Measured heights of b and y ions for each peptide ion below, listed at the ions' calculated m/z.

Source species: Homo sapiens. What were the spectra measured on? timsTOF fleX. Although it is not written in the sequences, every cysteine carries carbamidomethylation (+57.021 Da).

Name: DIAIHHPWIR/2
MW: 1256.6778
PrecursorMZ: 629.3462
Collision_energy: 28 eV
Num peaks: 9
300.155 47 b3
413.239 38 b4
474.282 59 y3
550.298 46 b5
571.335 100 y4
687.357 36 b6
708.394 77 y5
845.453 52 y6
1029.574 37 y8

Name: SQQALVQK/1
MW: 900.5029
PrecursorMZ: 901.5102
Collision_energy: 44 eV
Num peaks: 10
275.171 79 y2
344.156 78 b3
374.240 43 y3
415.194 39 b4
487.324 54 y4
528.278 100 b5
558.361 39 y5
627.346 56 b6
686.420 35 y6
755.405 48 b7

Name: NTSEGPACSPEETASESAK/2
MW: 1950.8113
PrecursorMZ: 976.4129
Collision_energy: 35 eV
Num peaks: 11
305.182 15 y3
432.173 46 b4
434.225 51 y4
489.194 100 b5
693.341 66 y7
817.315 38 b8
904.346 70 b9
951.427 52 y9
1048.479 82 y10
1135.511 33 y11
1463.632 35 y14

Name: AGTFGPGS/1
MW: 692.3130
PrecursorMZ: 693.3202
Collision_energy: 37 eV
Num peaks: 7
260.124 100 y3
317.146 71 y4
434.203 49 b5
464.214 51 y5
531.256 47 b6
565.262 55 y6
588.278 52 b7

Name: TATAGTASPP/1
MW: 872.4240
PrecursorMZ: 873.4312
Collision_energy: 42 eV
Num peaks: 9
345.177 24 b4
402.198 78 b5
503.246 55 b6
529.262 60 y6
574.283 71 b7
600.299 70 y7
661.315 100 b8
701.346 41 y8
758.368 36 b9

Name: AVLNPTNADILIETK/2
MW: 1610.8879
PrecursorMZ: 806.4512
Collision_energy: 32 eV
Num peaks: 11
377.203 92 y3
398.240 73 b4
490.287 51 y4
596.340 71 b6
603.371 70 y5
710.383 32 b7
716.455 68 y6
902.519 41 y8
1009.531 60 b10
1214.663 100 y11
1328.706 27 y12

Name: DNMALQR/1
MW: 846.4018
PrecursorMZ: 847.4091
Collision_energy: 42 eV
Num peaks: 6
361.118 57 b3
432.155 78 b4
487.299 68 y4
545.239 47 b5
618.339 64 y5
732.382 100 y6

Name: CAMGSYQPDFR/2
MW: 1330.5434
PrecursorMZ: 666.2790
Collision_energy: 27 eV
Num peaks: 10
322.187 65 y2
363.116 21 b3
507.169 69 b5
534.267 100 y4
662.326 42 y5
798.291 22 b7
825.389 43 y6
969.442 41 y8
1010.371 53 b9
1100.483 50 y9